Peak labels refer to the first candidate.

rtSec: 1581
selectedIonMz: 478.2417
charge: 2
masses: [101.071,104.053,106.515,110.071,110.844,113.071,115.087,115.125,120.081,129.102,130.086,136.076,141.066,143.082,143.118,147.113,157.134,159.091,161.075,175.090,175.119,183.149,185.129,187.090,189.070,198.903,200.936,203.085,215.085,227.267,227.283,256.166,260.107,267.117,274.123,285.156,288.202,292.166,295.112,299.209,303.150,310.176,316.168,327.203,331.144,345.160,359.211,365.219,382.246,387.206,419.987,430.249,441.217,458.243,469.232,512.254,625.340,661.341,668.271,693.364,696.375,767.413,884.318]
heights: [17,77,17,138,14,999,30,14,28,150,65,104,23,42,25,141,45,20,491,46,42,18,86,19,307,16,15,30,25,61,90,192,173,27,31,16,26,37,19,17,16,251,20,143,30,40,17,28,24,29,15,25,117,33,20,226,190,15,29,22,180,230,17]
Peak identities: y1 (147.113), y2 (310.176), y3 (441.217), y4 (512.254), y5 (625.340), y6 (696.375), y7 (767.413), b2 (189.070), b3 (260.107), b4 (331.144), y1-H2O (129.102), y1-NH3 (130.086), y2-H2O (292.166), a2 (161.075), a4 (303.150), precursor-H2O^2+ (469.232), internal-AA-CO (115.087), internal-AA (143.082), internal-AI-CO (157.134), internal-MA-CO (175.090), internal-AI (185.129), internal-MA (203.085), internal-AAI (256.166), internal-MY-CO (267.117), internal-MAA (274.123), internal-MY (295.112), internal-IAM (316.168), internal-AAIA (327.203), internal-MAAI (387.206), imm. M (104.053), imm. Y (136.076)
Candidates, best first:
1. GMAAIAMYK, probability 0.99
Mods: none
Formula: C42H70N10O11S2
Monoisotopic mass: 954.4667 Da
Share of listed intensity explained: 65%
Bonds covered: 7 of 8
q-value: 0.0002
Peptide ends: one end was not made by the enzyme
Residues the ladder does not order: G1-M2

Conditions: Digest: trypsin. Dissociation method: HCD.